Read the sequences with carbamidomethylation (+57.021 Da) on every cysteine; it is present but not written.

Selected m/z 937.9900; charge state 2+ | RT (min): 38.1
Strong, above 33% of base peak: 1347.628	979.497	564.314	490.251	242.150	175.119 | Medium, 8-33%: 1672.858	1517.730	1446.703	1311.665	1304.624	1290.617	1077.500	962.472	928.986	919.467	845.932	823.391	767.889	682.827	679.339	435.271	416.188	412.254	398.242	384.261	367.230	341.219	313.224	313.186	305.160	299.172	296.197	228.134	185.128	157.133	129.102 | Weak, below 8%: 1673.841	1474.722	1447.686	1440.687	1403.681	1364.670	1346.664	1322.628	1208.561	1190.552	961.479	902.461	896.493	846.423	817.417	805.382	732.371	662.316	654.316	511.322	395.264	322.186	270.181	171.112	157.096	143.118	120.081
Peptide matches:
1) ALGVAVGGGVDGSRDELFR (firm, 99%)
Elemental formula: C80H131N25O27; Monoisotopic mass: 1873.9646 Da; Bond coverage: 13 of 18; Observed mass: 1873.965 Da
Fragment assignments:
120.081: F immonium
129.102: int. GV-CO
143.118: int. LG-CO
157.096: int. GV
157.133: a2
171.112: int. LG
175.119: y1
185.128: b2
228.134: int. GVA
242.150: b3
270.181: int. LGV
305.160: y2-NH3
313.224: a4
322.186: y2
341.219: b4
384.261: a5
412.254: b5
416.188: int. DGSR
435.271: y3
511.322: b6
564.314: y4
654.316: y12^2
662.316: y5-NH3
679.339: y5
682.827: y13^2
732.371: y14^2
767.889: y15^2
817.417: y16^2
845.932: y17^2
896.493: b11
902.461: y18^2
928.986: parent-H2O^2
961.479: y8-H2O
962.472: y8-NH3
979.497: y8
1077.500: y9-NH3
1290.617: y12-NH3
1311.665: b15
1346.664: y13-H2O
1347.628: y13-NH3
1364.670: y13
1440.687: b16
1446.703: y14-NH3
1517.730: y15-NH3
1672.858: y17-H2O
1673.841: y17-NH3

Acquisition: Spectra were acquired by HCD fragmentation. The peptides are synthetic standards.